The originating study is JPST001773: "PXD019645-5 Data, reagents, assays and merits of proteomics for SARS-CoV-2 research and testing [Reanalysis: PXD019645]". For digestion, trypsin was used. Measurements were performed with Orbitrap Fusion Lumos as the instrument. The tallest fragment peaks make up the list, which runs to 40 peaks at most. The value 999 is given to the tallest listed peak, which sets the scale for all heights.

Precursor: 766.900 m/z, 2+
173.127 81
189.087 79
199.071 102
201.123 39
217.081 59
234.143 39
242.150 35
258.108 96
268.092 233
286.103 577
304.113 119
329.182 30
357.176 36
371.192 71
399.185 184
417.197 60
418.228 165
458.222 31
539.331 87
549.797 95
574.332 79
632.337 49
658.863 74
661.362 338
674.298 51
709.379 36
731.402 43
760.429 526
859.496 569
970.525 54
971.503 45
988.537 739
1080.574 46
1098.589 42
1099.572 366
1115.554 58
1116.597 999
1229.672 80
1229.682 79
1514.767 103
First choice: DTSIQEVVSRPSSK [99%]
Modified residues: none
Molecular formula: C63H109N19O25
Monoisotopic mass: 1531.7842 Da
Share of listed intensity explained: 90%
Precursor neutral mass: 1531.785 Da
Residues the ladder does not order: P11-S12, S13-K14
Assignments: 234.143 [y2], 418.228 [y4], 574.332 [y5], 661.362 [y6], 760.429 [y7], 859.496 [y8], 988.537 [y9], 1116.597 [y10], 1229.682 [y11], 658.863 [y12++], 709.379 [y13++], 217.081 [b2], 304.113 [b3], 417.197 [b4], 674.298 [b6], 1115.554 [b10], 970.525 [y9-H2O], 971.503 [y9-NH3], 1098.589 [y10-H2O], 1099.572 [y10-NH3], 549.797 [y10-H2O++], 199.071 [b2-H2O], 286.103 [b3-H2O], 399.185 [b4-H2O], 189.087 [a2], 173.127 [internal-SI-CO], 201.123 [internal-SI], 242.150 [internal-IQ], 258.108 [internal-QE], 329.182 [internal-SIQ], 357.176 [internal-QEV], 371.192 [internal-IQE], 458.222 [internal-SIQE]